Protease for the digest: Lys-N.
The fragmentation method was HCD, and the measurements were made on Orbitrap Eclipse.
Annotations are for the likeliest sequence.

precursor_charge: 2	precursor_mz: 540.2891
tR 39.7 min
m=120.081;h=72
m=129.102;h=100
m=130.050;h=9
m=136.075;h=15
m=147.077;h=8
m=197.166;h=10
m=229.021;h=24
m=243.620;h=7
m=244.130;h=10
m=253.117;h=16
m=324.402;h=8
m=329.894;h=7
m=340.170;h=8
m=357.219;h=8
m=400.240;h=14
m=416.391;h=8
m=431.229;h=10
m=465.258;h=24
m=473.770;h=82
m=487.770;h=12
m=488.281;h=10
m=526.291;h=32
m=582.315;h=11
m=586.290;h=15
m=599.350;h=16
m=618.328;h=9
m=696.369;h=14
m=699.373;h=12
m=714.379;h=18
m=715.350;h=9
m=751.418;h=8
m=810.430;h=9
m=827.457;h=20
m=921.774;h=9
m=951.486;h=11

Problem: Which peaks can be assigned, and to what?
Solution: 120.081: immonium F, 827.457: b7, 714.379: b6, 599.350: b5, 253.117: y2, 696.369: b6-H2O, 487.770: b8(2+), 582.315: b5-NH3, 951.486: y8, 810.430: b7-NH3, 357.219: b3

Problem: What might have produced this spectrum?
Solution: KLDNKDLFS
How sure: 99%

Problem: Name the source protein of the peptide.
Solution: Copine-6 (CPNE6, O95741), residues 162 to 170.

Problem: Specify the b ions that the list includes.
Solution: b3, b5, b6, b7 and b8.